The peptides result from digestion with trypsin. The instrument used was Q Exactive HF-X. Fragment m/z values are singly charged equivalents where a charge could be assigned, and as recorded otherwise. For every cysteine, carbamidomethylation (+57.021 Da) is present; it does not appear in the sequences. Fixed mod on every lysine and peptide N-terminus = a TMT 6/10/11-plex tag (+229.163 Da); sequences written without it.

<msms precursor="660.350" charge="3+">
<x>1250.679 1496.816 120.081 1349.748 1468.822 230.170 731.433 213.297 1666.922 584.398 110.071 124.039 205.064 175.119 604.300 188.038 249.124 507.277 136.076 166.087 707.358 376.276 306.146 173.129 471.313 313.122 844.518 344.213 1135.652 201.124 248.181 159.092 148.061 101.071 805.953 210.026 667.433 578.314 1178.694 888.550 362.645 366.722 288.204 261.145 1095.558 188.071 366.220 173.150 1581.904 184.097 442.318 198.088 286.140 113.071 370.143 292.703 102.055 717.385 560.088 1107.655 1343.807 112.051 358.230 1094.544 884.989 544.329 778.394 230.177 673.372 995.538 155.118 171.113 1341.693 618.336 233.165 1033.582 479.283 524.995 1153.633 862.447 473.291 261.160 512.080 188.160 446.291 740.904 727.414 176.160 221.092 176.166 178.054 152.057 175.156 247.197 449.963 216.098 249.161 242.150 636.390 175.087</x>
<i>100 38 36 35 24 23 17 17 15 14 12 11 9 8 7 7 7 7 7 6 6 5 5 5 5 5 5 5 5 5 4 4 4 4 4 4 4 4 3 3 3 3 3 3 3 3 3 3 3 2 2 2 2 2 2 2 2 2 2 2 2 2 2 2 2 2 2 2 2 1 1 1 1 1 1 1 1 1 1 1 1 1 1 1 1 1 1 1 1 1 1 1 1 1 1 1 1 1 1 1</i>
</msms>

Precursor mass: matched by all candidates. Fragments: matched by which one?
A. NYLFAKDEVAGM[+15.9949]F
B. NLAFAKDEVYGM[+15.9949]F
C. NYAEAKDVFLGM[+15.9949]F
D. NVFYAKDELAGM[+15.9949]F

Option C. Matched b and y ions: 6 for A, 5 for B, 13 for C and 5 for D.

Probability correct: 99%
Assignments:
102.055: Imm-E
120.081: Imm-F
136.076: Imm-Y
166.087: y1
171.113: internal-LG
205.064: internal-GM[+15.9949]
230.170: tag ion
233.165: internal-FL-CO
249.124: y2-CH4SO
261.160: internal-FL
306.146: y3-CH4SO
313.122: y2
344.213: b1
370.143: y3
473.291: internal-KD
479.283: a2
507.277: b2
544.329: internal-AKD
578.314: b3
673.372: internal-EAKD
707.358: b4
778.394: b5
1107.655: a6
1135.652: b6
1250.679: b7
1349.748: b8
1468.822: a9
1496.816: b9
1666.922: b11